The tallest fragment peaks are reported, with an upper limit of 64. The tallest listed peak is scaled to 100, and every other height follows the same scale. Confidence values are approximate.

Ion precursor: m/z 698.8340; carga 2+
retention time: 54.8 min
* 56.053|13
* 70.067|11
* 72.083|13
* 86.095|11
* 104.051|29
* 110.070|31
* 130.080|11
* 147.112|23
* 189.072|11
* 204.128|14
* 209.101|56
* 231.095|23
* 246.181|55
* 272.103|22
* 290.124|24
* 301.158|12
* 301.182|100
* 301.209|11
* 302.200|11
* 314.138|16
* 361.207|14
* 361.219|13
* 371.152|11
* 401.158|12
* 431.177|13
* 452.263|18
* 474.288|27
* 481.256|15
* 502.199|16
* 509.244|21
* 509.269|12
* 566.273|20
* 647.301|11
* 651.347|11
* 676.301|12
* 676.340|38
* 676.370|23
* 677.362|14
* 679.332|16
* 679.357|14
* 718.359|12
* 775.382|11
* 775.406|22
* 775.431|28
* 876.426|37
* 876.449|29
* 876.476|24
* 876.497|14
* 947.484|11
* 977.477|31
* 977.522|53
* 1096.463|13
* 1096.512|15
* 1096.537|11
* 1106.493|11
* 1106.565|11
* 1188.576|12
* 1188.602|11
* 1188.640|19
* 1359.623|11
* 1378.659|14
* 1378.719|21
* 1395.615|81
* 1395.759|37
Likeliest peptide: HASNVGIATNMPGK, fairly high
Molecular formula: C58H97N19O19S
Matched intensity: 31%
Cleavages seen: 8 of 13
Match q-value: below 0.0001
Protein: Phosphoglycerate kinase (pgk, B2G616)
Position in protein: 162-175
Protein's organism: Limosilactobacillus reuteri
Precursor neutral mass: 1395.653 Da
Order not shown by the fragments: H1-A2, S3-V5, T9-M11
Peak assignments: 70.067 P immonium, 72.083 V immonium, 86.095 L/I immonium, 104.051 M immonium, 110.070 H immonium, 130.080 y1-NH3, 147.112 y1, 204.128 y2, 209.101 b2, 301.182 y3, 509.244 b5, 566.273 b6, 647.301 y6, 651.347 a7, 679.357 b7, 718.359 y7, 947.484 b10-H2O, 1096.512 b11, 1188.602 y12
Likely also present: MGTETTVSDIDVK, 2+, precursor 698.34. Ions: 246.181 y2, 361.207 y3, 474.288 y4, 676.340 y6, 775.406 y7, 876.449 y8

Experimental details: Recorded for this sample: organism: Lactobacillus reuteri; strain: ATCC 23272; material: cell pellet; time: 60 h growth; medium: MRS broth, anaerobic. Digestion: trypsin. Instrument: TripleTOF 5600.